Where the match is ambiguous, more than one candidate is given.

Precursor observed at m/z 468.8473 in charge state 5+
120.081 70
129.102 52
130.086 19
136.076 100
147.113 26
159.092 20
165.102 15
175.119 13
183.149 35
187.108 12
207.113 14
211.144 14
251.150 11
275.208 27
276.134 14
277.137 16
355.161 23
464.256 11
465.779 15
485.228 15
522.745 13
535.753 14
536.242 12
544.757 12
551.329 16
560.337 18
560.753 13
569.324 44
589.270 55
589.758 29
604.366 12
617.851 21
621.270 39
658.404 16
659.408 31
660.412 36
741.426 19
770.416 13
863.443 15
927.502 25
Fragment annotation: 147.113 y1 +K, 275.208 y2 +K, 604.366 y5 +LTD, 741.426 y6 +H, 927.502 y7 +W, 464.256 y7++, 569.324 y9++ +PI, 617.851 y10++ +P, 129.102 y1-H2O, 130.086 y1-NH3, 187.108 y3-NH3++, 544.757 b10-H2O++, 136.076 imm(Y), 159.092 imm(W)
Proposed sequence: QGDVYRQGTTPPIWHLTDKK
Reliability: 90%
PTMs: none; Formula: C105H162N30O31; Calculated monoisotopic mass: 2339.2022 Da; Error: -0.9 ppm; Intensity explained: 41%; Protein match: Double-stranded RNA-specific adenosine deaminase (ADAR, P55265); Organism: Homo sapiens; Neutral mass: 2339.200 Da; Stretches of unproven order: Q1-T10, P12-I13, L16-D18

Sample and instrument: Organism: Homo sapiens. Sample details: strain: HEK-293T; material: nuclear extract; extract: mNeonGreen-Trap immunoprecipitation. Cleavage enzyme: trypsin. Acquisition: HCD on Orbitrap Exploris 480.